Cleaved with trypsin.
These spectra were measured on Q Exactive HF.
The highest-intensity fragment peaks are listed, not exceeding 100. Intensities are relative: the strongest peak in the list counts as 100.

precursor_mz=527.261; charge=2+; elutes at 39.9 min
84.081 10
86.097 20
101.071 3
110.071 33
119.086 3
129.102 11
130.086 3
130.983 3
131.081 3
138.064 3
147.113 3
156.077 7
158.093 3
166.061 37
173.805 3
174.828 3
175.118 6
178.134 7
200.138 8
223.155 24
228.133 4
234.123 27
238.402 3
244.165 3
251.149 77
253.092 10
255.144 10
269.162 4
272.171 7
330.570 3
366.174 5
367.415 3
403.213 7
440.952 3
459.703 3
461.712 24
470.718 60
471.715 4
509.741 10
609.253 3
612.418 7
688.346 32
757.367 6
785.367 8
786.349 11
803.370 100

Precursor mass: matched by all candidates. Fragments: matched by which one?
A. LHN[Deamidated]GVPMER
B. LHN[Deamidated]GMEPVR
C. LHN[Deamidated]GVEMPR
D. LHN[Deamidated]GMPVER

C - LHN[Deamidated]GVEMPR. The matched b and y ions number 6 for A, 6 for B, 8 for C and 6 for D.

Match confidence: 99%
Peak annotations:
y7 803.37
b2 251.15
y8++ 470.72
H immonium 110.07
y6 688.35
y8-H2O++ 461.71
a2 223.16
L/I immonium 86.10
y7-NH3 786.35
int HN[Deamidated] 253.09
y2-NH3 255.14
y3 403.21
y2 272.17
y1 175.12
b3 366.17
y1-NH3 158.09